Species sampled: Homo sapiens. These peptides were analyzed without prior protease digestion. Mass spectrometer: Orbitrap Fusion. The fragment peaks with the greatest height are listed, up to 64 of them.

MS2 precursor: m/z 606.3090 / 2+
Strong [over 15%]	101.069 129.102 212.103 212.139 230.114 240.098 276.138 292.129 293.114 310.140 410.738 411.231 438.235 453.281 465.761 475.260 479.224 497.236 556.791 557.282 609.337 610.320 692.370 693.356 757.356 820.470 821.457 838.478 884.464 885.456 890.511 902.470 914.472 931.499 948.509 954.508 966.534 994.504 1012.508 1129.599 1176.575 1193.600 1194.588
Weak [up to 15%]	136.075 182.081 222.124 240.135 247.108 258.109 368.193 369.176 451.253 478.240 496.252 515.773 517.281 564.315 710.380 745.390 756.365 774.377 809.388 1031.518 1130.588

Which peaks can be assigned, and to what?
y1 +Y = 182.081 | y2 +Q = 310.140 | y3 +K = 438.235 | y7 = 954.508 | b2 +QE = 258.109 | b6 = 774.377 | b7 +K = 902.470 | b8^2+ +Q = 515.773 | y2-H2O = 292.129 | y2-NH3 = 293.114 | y6-NH3 = 809.388 | y7-CH4SO = 890.511 | b2-H2O = 240.098 | b3-H2O = 368.193 | b3-NH3 = 369.176 | b4-H2O = 496.252 | b4-NH3 = 497.236 | b5-H2O = 609.337 | b5-NH3 = 610.320 | b6-CH4SO = 710.380 | b6-H2O = 756.365 | b6-NH3 = 757.356 | b7-CH4SO = 838.478 | b7-H2O = 884.464 | b7-NH3 = 885.456 | b8-CH4SO = 966.534 | a1 = 101.069 | a2 = 230.114 | internal KQLM(+15.99) = 517.281 | immonium Y = 136.075

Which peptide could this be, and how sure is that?
  QEKQLM(+15.99)KQY, probability 0.99

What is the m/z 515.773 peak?
The m/z 515.773 peak is b8^2+, meaning the first 8 residues (QEKQLMKQ), charge 2+.

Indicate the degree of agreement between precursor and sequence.
Theoretical m/z 606.3081; mass error +1.5 ppm.

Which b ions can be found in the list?
b2, b6, b7 and b8.